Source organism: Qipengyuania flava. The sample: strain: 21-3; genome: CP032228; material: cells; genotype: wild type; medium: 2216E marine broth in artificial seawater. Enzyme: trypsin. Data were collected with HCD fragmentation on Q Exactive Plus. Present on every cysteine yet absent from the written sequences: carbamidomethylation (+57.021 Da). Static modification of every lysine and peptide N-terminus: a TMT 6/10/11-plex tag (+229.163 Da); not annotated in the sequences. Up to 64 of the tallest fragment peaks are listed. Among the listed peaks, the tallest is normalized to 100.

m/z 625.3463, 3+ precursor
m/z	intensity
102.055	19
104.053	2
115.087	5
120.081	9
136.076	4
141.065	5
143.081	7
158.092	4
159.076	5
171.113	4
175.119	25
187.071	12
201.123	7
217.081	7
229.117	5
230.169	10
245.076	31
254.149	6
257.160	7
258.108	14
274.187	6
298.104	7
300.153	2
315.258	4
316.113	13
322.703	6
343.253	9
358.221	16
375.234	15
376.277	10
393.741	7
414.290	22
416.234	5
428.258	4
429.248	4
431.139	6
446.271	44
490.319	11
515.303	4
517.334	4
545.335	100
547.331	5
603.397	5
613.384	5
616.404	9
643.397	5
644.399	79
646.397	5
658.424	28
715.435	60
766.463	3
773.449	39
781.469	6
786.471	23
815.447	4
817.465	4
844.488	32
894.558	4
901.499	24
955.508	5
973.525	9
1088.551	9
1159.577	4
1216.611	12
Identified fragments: [(175.119, "y1+"), (274.187, "y2+"), (375.234, "y3+"), (446.271, "y4+"), (658.424, "y6+"), (773.449, "y7+"), (844.488, "y8+"), (973.525, "y9+"), (1088.551, "y10+"), (343.253, "b1+"), (414.290, "b2+"), (545.335, "b3+"), (644.399, "b4+"), (715.435, "b5+"), (786.471, "b6+"), (901.499, "b7+"), (1216.611, "b10+"), (158.092, "y1-NH3+"), (257.160, "y2-NH3+"), (428.258, "y4-H2O+"), (429.248, "y4-NH3+"), (955.508, "y9-H2O+"), (315.258, "a1+"), (517.334, "a3+"), (616.404, "a4+"), (115.087, "int AA-CO"), (143.081, "int AA"), (159.076, "int AD-CO"), (171.113, "int VA"), (187.071, "int AD"), (201.123, "int TV"), (217.081, "int DE-CO"), (229.117, "int DL"), (245.076, "int DE"), (258.108, "int AAD"), (298.104, "int ADE-H2O"), (300.153, "int ADL"), (316.113, "int ADE"), (431.139, "int DEAD"), (102.055, "E immonium"), (104.053, "M immonium"), (230.169, "cleaved tag")]
Peptide call: IAMVAADEADLVATVR (99%)
Modifications: only the fixed ones
Chemical formula: C78[13C]4H141N20[15N]O26S
Monoisotopic mass: 1873.0182 Da
Precursor error: -0.6 ppm
Intensity explained: 85%
Backbone bonds with an ion: 14 of 15
Measured neutral mass: 1873.017 Da